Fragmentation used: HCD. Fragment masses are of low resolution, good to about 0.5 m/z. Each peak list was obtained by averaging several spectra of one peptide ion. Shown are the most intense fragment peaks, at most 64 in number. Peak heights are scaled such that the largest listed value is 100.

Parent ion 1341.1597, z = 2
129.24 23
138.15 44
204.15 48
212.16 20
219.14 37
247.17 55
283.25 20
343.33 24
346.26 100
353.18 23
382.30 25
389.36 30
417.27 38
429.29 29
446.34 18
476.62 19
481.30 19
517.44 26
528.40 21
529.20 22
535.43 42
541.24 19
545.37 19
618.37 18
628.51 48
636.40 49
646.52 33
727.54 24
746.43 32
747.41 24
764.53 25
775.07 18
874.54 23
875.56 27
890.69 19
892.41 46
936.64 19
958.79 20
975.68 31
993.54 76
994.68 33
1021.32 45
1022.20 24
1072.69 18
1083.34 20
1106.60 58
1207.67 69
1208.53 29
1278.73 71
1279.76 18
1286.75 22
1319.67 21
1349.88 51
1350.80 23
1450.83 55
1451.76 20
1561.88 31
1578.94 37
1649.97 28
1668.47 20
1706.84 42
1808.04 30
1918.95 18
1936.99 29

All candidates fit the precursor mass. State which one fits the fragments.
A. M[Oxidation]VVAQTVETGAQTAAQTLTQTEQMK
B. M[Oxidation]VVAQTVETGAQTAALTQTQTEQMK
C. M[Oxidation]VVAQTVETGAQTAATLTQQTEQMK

Choice C, M[Oxidation]VVAQTVETGAQTAATLTQQTEQMK. Matches (b and y ions) = 19 for A, 20 for B and 22 for C.

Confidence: near certain
Assignments:
mz,ion
129.24,y1-H2O
219.14,a2
247.17,b2
346.26,b3
417.27,b4
517.44,a5
528.40,b5-NH3
535.43,y4
545.37,b5
618.37,a6 or y5-H2O
636.40,y5
646.52,b6
727.54,b7-H2O
746.43,y6-H2O
764.53,y6
874.54,b8
875.56,y7-NH3
892.41,y7
975.68,b9
993.54,y8
994.68,y8 isotope
1106.60,y9
1207.67,y10
1208.53,y10 isotope
1278.73,y11
1279.76,y11 isotope
1349.88,y12
1350.80,y12 isotope
1450.83,y13
1451.76,y13 isotope
1561.88,y14-NH3
1578.94,y14
1649.97,y15
1706.84,y16
1808.04,y17
1918.95,y18-H2O
1936.99,y18